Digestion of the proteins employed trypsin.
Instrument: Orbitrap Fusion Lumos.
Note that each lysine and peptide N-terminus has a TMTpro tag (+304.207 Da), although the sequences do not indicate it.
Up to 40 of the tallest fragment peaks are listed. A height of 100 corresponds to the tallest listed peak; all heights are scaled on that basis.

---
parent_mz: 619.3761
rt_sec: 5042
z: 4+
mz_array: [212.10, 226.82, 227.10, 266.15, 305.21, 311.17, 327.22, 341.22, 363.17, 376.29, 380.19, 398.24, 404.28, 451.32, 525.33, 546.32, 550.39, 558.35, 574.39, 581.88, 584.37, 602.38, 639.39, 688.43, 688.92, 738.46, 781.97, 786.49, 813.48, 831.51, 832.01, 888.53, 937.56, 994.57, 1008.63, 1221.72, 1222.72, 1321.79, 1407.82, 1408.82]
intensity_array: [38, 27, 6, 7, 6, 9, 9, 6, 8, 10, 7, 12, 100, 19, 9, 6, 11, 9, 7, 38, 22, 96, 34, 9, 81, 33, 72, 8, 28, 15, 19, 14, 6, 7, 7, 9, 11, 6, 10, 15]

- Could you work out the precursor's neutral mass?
  Multiplying (m/z − 1.00728) by 4 gives a neutral mass of 2473.475 Da.

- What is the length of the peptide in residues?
  Peptide length = 17 residues.

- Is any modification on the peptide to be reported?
  No, none.

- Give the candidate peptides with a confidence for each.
  VPTPNVSVVDLTVRLEK, 0.99

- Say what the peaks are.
  404.28: b1+
602.38: b3+
688.92: y9++
781.97: y11++
581.88: y7++
212.10: int PN
639.39: y8++
738.46: y10++
813.48: b5+
584.37: b3-H2O+
451.32: y1+
832.01: y12++ M+1
831.51: y12++
1408.82: b11-H2O+ M+1
888.53: y13++
1407.82: b11-H2O+
376.29: a1+
525.33: y6++
311.17: int PNV
574.39: a3+
305.21: tag ion